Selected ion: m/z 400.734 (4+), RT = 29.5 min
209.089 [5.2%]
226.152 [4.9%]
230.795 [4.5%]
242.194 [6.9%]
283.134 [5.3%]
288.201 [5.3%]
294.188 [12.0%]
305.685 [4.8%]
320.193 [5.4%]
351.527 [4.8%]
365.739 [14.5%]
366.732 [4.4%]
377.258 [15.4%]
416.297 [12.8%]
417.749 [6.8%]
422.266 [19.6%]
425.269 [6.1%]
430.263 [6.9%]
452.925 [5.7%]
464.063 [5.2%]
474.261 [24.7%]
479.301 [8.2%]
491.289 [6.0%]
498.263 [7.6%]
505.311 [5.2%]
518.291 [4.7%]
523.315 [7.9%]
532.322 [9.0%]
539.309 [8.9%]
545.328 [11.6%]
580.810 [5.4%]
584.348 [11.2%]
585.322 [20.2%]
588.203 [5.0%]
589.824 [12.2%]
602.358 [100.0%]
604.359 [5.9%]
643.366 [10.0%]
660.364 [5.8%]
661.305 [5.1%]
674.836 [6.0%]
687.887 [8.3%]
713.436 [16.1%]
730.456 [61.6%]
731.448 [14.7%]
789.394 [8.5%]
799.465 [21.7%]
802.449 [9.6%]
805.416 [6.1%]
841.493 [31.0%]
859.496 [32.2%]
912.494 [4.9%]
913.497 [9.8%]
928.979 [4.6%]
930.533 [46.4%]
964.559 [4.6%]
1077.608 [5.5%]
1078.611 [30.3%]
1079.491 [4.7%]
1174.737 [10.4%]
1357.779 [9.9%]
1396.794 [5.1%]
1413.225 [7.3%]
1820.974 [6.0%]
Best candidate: KPPVTFAEKGELRK
Probability: 99%
Intensity explained: 50%
Bond coverage: 9 of 13
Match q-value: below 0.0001
Source protein: Tripartite motif-containing protein 29 (TRIM29, Q14134)
Location: 116-129
Neutral mass: 1598.907 Da
Residues the ladder does not order: P3-V4, G10-E11, L12-K14
Peak assignments: 226.15 -> b2+, 365.74 -> y6++, 416.30 -> y3+, 491.29 -> y13+++, 505.31 -> b5-H2O+, 523.32 -> b5+, 539.31 -> y9++, 584.35 -> y5-H2O+, 589.82 -> y10++, 602.36 -> y5+, 687.89 -> y12++, 713.44 -> y6-NH3+, 730.46 -> y6+, 841.49 -> y7-H2O+, 859.50 -> y7+, 913.50 -> y8-NH3+, 930.53 -> y8+, 1077.61 -> y9+

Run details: organism=Homo sapiens. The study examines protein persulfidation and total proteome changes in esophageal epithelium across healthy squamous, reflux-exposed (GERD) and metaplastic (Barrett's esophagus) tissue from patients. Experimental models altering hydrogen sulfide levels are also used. Peptides were generated by digestion with trypsin. The experiment used timsTOF Pro 2 as its mass spectrometer.